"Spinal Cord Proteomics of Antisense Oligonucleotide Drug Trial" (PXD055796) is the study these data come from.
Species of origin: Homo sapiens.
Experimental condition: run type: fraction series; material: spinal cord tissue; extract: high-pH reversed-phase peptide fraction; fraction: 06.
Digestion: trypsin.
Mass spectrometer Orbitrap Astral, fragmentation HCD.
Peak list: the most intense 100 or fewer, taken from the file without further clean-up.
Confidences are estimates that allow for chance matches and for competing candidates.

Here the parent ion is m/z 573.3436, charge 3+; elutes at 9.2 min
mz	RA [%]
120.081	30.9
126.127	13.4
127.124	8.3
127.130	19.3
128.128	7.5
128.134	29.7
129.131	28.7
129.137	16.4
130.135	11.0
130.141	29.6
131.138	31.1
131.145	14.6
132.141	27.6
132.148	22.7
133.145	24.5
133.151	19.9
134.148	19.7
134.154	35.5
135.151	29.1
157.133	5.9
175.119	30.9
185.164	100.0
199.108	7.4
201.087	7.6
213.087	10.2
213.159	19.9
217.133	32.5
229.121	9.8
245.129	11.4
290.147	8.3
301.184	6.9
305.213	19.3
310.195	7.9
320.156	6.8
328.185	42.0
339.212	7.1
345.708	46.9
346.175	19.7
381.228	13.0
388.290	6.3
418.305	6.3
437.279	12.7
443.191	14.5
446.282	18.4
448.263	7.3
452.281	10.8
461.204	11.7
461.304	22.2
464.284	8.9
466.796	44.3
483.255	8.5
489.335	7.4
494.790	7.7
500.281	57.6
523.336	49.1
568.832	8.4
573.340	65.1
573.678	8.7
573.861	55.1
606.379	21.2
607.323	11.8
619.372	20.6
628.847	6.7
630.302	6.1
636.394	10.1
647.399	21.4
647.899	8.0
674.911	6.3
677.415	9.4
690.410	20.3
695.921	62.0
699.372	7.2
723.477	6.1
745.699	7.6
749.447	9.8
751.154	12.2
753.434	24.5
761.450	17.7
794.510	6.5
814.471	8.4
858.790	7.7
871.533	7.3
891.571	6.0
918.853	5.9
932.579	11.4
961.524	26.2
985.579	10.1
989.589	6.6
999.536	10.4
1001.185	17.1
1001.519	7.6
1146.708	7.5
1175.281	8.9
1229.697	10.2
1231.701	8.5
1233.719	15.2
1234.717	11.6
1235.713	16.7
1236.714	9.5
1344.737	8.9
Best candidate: VLDPFTIK[TMTpro]PLDR (almost certain)
Error: -0.5 ppm
Share of listed intensity explained: 59%
Cleavages seen: 9 of 11
Protein: Transketolase (TKT, P29401)
Protein positions: 531-542
Precursor neutral mass: 1717.009 Da
Stretches of unproven order: V1-L2, P9-L10
Peaks accounted for:
* 185.164 = a2
* 573.340 = precursor+++
* 695.921 = y9++
* 500.281 = y4
* 523.336 = y6++
* 466.796 = y5++
* 328.185 = b3
* 134.154 = reporter ion
* 131.138 = reporter ion
* 120.081 = imm(F)
* 175.119 = y1
* 128.134 = reporter ion
* 130.141 = reporter ion
* 135.151 = reporter ion
* 129.131 = reporter ion
* 132.141 = reporter ion
* 133.145 = reporter ion
* 753.434 = y10++
* 132.148 = reporter ion
* 647.399 = y8++
* 133.151 = reporter ion
* 213.159 = b2
* 134.148 = reporter ion
* 346.175 = int. PFT
* 127.130 = reporter ion
* 305.213 = tag ion
* 129.137 = reporter ion
* 131.145 = reporter ion
* 126.127 = reporter ion
* 461.204 = int. DPFT
* 932.579 = y5
* 130.135 = reporter ion
* 464.284 = y9+++
* 573.678 = precursor+++ isotope
* 483.255 = y4-NH3
* 290.147 = y2
* 127.124 = reporter ion
* 647.899 = y8++ isotope
* 1146.708 = y7
* 128.128 = reporter ion
* 794.510 = int. FTIK[TMTpro]